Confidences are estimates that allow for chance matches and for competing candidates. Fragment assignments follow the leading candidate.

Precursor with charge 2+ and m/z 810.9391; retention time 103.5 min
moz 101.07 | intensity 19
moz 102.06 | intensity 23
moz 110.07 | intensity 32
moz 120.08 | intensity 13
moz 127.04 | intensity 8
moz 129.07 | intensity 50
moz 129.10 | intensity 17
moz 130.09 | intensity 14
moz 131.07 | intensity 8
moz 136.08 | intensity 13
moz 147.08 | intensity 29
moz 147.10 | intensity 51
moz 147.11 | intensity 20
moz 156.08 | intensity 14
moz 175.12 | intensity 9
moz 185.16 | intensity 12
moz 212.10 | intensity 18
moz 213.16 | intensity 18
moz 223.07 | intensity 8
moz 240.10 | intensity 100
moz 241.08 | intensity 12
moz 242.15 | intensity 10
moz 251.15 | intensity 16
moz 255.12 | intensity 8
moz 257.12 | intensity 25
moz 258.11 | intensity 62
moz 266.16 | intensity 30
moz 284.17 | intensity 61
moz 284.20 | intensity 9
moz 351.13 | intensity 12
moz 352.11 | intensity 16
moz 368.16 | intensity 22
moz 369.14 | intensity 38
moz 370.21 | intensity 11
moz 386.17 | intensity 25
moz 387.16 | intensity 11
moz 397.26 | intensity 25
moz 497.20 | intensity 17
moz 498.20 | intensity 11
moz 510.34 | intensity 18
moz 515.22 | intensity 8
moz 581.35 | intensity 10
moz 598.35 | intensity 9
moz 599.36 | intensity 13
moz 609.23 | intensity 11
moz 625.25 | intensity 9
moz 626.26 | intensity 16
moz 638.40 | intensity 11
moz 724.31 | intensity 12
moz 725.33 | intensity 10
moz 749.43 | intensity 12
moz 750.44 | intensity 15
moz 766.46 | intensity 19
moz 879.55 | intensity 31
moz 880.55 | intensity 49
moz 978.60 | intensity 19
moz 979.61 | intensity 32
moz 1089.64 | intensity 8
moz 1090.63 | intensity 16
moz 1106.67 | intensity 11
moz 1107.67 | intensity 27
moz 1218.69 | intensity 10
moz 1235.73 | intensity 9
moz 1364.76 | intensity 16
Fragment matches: 101.07 is immonium Q; 102.06 is a1; 110.07 is immonium H; 129.10 is y1-H2O; 130.09 is y1-NH3; 147.11 is y1; 185.16 is VL-CO internal; 213.16 is VL internal; 240.10 is b2-H2O; 241.08 is b2-NH3; 242.15 is LQ internal; 251.15 is LH internal; 257.12 is QQ internal; 258.11 is b2; 266.16 is y2-H2O; 284.17 is y2; 368.16 is QEQ-H2O internal; 369.14 is b3-H2O; 370.21 is LQQ internal; 386.17 is QEQ internal; 387.16 is b3; 397.26 is y3; 497.20 is b4-H2O; 510.34 is y4; 625.25 is b5-H2O; 638.40 is y5; 724.31 is b6-H2O; 749.43 is y6-NH3; 766.46 is y6; 879.55 is y7; 978.60 is y8; 1089.64 is y9-NH3; 1106.67 is y9
Sequence: EQEQQVLQQLLHK
Match confidence: 0.99
Close rivals: none in contention
Chemical formula: C70H117N21O23
Error: +0.3 ppm
Explained intensity: 59%
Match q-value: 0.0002
Neutral mass: 1619.864 Da
Order not fixed by the main ion series: E1-Q2

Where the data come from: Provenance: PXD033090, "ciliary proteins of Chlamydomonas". Species of origin: Chlamydomonas reinhardtii. Recorded for this sample: strain: 21gr (CC-1690, mt+); genotype: wild type; material: cilia. Proteins were proteolysed with trypsin. Acquisition details: instrument Q Exactive HF, fragmentation HCD.